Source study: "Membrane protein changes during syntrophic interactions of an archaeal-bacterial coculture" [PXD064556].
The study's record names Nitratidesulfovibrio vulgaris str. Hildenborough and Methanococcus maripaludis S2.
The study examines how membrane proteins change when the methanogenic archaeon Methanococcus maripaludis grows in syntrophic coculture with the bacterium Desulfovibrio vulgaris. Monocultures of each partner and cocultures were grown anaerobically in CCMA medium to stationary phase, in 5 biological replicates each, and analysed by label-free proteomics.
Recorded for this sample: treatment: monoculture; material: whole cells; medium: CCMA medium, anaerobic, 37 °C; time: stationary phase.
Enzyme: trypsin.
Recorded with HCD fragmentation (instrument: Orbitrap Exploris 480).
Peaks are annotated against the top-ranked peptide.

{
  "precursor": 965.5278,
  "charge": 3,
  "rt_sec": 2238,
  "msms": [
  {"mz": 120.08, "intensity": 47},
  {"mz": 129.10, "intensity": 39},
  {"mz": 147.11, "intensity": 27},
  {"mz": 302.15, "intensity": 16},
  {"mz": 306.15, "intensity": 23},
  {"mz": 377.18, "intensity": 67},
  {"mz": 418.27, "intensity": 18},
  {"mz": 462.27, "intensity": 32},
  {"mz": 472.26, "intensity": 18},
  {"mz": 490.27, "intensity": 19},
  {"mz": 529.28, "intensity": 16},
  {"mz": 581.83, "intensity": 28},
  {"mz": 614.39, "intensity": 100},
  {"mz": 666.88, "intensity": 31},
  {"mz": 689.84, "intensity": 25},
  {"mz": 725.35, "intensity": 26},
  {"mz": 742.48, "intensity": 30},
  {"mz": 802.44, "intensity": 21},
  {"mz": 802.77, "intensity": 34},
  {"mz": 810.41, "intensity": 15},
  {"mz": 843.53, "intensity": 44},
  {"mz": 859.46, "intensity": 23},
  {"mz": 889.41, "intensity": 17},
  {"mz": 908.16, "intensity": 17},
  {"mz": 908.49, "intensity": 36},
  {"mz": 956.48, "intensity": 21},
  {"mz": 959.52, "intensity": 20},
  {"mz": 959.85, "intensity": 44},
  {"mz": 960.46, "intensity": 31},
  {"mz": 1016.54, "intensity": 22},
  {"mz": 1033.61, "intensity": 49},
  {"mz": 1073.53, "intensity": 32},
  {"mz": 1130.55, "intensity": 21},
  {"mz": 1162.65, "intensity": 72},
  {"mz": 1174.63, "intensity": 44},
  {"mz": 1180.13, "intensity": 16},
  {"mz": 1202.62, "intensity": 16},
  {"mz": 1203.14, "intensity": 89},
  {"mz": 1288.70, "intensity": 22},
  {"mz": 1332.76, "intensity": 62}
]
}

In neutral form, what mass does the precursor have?
Neutral mass: 2893.562 Da; formula: (m/z − 1.00728) × 3.

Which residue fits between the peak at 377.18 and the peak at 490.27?
gap=113.09; residue=leucine or isoleucine (L/I); residue mass=113.08

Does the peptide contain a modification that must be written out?
Yes. What should be reported: oxidation to kynurenine on W20.

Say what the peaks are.
147.11 is y1 +K, 418.27 is y4 +GTI, 614.39 is y6 +PV, 742.48 is y7 +K, 843.53 is y8 +T, 1033.61 is y9 +W[+3.9949], 1162.65 is y10 +E, 581.83 is y10 2+, 1332.76 is y12 +GI, 666.88 is y12 2+, 1174.63 is y22 2+, 1203.14 is y23 2+ +G, 908.16 is y26 3+ +FGI, 377.18 is b4, 490.27 is b5 +I, 689.84 is b14 2+, 725.35 is b15 2+ +A, 810.41 is b17 2+ +LG, 129.10 is y1-H2O, 302.15 is b3-H2O, 472.26 is b5-H2O, 529.28 is b6-H2O, 462.27 is a5, 959.52 is precursor-H2O 3+, 959.85 is precursor-NH3 3+, 306.15 is internal TFG, 120.08 is imm(F), 908.49 is y26 3+ isotope

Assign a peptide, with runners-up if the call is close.
  ATFGIGPGDKATFDALGIEW[+3.9949]TKPVGTIK | 90%